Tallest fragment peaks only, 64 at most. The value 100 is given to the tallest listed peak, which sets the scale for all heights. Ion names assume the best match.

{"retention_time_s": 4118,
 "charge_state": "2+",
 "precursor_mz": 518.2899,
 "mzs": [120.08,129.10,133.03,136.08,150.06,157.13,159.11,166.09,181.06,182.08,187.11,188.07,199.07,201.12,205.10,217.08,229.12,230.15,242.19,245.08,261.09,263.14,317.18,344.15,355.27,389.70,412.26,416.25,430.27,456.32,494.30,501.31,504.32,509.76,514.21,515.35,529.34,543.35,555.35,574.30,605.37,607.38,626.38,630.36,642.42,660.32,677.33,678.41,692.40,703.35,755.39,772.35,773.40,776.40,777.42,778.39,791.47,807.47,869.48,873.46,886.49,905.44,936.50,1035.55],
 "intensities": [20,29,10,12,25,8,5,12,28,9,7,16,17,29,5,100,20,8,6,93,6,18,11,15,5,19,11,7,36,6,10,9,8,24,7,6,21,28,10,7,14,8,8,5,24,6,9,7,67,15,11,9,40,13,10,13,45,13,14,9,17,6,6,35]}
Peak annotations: 182.08 y(1) +Y, 494.30 y(4) +KIA, 607.38 y(5) +I, 678.41 y(6) +A, 807.47 y(7) +E, 936.50 y(8) +E, 229.12 b(2) +VE, 201.12 a(2), 136.08 imm Y
Match: VEEAIKIAY
Chance of being right: 85%
Next best: VEEAIKIFS (5%)
Another sequence also explains some of the peaks.
PTMs: none
Elemental formula: C48H78N10O15
Theoretical neutral mass: 1034.5648 Da
Precursor mass error: +0.4 ppm
Share of listed intensity explained: 10%
Bond coverage: 6 of 8
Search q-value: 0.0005
Source protein: Selenoprotein P (SELENOP, P49908)
Location: 159-167
Stretches of unproven order: K6-A8
Probably mixed in: DEVSTKILM [z=2] - 150.06 y(1), 245.08 b(2), 263.14 y(2), 344.15 b(3), 504.32 y(4), 605.37 y(5), 660.32 b(6), 692.40 y(6), 773.40 b(7), 791.47 y(7), 886.49 b(8)

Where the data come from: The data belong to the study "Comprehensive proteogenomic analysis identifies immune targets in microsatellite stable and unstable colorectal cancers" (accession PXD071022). Sample species: Homo sapiens. Digestion: none; peptides measured without protease treatment. Spectra from Orbitrap Ascend.